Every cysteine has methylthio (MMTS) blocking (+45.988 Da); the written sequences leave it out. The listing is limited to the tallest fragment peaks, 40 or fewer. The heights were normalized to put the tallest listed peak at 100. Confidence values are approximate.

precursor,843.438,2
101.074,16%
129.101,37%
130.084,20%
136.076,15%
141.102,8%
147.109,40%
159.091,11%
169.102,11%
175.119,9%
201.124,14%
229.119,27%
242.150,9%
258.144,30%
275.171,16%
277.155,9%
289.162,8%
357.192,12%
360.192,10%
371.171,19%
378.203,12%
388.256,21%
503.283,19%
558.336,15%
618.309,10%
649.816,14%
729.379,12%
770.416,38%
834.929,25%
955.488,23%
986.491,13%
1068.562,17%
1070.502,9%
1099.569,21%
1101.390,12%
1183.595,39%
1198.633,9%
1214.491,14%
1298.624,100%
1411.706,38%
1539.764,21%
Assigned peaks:
- 275.171: y2
- 388.256: y3
- 503.283: y4
- 618.309: y5
- 729.379: y12++
- 229.119: b2
- 955.488: b8
- 1068.562: b9
- 1183.595: b10
- 1298.624: b11
- 649.816: b11++
- 1411.706: b12
- 1539.764: b13
- 129.101: y1-H2O
- 130.084: y1-NH3
- 258.144: y2-NH3
- 201.124: a2
- 834.929: precursor-NH3++
- 242.150: internal LQ
Possible identities:
* VEVERDNLLDDLQK	0.99
Calculated monoisotopic mass: 1684.8632 Da
Bond coverage: 7 of 13
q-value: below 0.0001
Observed mass: 1684.861 Da

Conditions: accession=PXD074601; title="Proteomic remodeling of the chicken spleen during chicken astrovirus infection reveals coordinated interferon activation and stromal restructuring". The specimen is from Gallus gallus. Proteins were digested with trypsin. Acquired on Q Exactive.